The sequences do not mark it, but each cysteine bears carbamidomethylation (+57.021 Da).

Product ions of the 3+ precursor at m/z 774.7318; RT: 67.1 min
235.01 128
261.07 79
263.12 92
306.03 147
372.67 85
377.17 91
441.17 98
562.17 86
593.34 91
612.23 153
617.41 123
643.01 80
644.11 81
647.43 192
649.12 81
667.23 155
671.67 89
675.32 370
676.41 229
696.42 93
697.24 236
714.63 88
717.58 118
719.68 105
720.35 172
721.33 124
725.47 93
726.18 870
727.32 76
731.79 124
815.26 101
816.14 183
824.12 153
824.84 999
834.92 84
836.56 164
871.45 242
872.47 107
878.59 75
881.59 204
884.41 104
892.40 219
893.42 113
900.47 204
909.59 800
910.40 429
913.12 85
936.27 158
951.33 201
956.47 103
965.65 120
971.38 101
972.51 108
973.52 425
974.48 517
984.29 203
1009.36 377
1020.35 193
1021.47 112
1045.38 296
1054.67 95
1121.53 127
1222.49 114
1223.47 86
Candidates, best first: {"YAAAKGIPVTQTTKKPWSMDE": "very strong, 99%"}
Chemical formula: C104H164N26O32S
Monoisotopic mass: 2321.1726 Da
Precursor error: +0.4 ppm
Share of listed intensity explained: 50%
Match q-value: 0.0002
Fragment ions: 235.01: b2, 263.12: y2, 306.03: b3, 377.17: b4, 562.17: b6, 612.23: y10 2+, 667.23: y5, 675.32: b7, 726.18: y12 2+, 824.84: y14 2+, 871.45: b9, 872.47: b9 isotope, 892.40: y7, 893.42: y7 isotope, 909.59: y16 2+, 972.51: b10, 973.52: y17 2+, 1009.36: y18 2+, 1020.35: y8, 1021.47: y8 isotope, 1121.53: y9, 1222.49: y10, 1223.47: y10 isotope

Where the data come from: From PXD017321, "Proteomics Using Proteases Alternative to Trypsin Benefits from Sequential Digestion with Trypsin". Organism(s): Schizosaccharomyces pombe OY26. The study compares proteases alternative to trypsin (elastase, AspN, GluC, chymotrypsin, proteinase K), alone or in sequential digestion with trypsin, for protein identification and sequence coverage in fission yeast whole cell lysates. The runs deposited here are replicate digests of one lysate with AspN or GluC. Sample conditions: strain: oy26; material: whole cell lysate; extract: in-gel digest with GluC. For digestion, Glu-C was used. Acquisition details: instrument LTQ Orbitrap Elite, fragmentation CID. Fragments were measured at unit resolution, so match them within 0.5 m/z.